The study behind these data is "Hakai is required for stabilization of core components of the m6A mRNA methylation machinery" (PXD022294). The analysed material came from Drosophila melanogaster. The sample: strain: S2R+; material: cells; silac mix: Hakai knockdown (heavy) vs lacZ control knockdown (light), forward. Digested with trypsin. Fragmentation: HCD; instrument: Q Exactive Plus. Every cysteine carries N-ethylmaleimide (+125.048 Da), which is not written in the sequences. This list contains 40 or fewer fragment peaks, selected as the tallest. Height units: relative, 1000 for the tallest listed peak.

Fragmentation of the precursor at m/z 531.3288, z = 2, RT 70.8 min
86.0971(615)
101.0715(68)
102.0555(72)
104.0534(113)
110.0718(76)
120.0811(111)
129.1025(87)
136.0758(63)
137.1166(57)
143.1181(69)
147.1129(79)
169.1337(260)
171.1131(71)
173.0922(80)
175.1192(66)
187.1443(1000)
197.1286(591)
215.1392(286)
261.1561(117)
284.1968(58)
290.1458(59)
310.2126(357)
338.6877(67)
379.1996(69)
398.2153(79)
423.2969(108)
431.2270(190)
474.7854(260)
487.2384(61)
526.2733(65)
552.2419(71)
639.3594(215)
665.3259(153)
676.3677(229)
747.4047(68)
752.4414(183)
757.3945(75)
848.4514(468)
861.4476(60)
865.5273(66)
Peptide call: (+26.02)-LGLLLQHNK
Estimated confidence: low
Peak annotations: 86.10 (immonium L/I), 101.07 (immonium Q), 110.07 (immonium H), 129.10 (y1-H2O), 143.12 (internal GL-CO), 147.11 (y1), 169.13 (a2), 171.11 (internal GL), 197.13 (b2), 261.16 (y2), 284.20 (internal GLL), 310.21 (b3), 398.22 (y3), 423.30 (b4), 526.27 (y4), 639.36 (y5), 752.44 (y6), 865.53 (y7)